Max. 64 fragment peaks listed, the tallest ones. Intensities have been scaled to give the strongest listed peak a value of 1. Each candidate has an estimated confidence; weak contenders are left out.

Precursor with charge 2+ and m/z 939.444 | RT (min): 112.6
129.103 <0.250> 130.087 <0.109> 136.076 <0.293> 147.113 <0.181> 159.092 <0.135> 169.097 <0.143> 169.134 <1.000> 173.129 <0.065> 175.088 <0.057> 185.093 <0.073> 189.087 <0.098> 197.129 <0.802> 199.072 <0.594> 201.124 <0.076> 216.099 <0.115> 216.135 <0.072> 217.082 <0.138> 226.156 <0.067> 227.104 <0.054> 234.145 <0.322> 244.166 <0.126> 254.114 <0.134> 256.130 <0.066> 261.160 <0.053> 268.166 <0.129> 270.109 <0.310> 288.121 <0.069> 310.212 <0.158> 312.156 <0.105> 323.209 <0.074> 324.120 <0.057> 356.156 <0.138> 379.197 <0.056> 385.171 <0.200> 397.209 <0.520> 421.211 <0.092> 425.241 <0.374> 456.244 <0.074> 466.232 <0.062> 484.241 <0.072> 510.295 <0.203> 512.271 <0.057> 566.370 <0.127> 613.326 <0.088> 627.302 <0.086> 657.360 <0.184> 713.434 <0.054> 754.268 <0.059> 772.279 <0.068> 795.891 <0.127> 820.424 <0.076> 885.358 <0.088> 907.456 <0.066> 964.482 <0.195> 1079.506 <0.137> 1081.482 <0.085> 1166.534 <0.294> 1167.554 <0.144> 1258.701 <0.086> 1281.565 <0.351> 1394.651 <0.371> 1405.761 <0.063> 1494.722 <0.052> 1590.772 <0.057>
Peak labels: 147.113 is y1 +K | 234.145 is y2 +S | 397.209 is y3 +Y | 510.295 is y4 +I | 657.360 is y5 +F | 820.424 is y6 +Y | 907.456 is y7 +S | 964.482 is y8 +G | 1079.506 is y9 +D | 1166.534 is y10 +S | 1281.565 is y11 +D | 1394.651 is y12 +L | 1590.772 is y14 +PV | 795.891 is y14++ | 217.082 is b2 +DT | 288.121 is b3 +A | 385.171 is b4 +P | 484.241 is b5 +V | 129.103 is y1-H2O | 130.087 is y1-NH3 | 216.135 is y2-H2O | 379.197 is y3-H2O | 199.072 is b2-H2O | 270.109 is b3-H2O | 466.232 is b5-H2O | 189.087 is a2 | 456.244 is a5 | 169.097 is int. AP | 169.134 is int. PV-CO | 197.129 is int. PV | 261.160 is int. FI | 268.166 is int. APV | 310.212 is int. PVL | 425.241 is int. PVLD | 512.271 is int. PVLDS | 627.302 is int. PVLDSD | 136.076 is imm(Y)
Best match: DTAPVLDSDGSYFIYSK, very high
Formula: C85H124N18O30
Theoretical neutral mass: 1876.8731 Da
Share of listed intensity explained: 78%
Residues whose order the peaks leave open: D1-T2

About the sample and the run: Protein digestion was performed with trypsin. The spectra come from Q Exactive HF, and fragmentation was by HCD.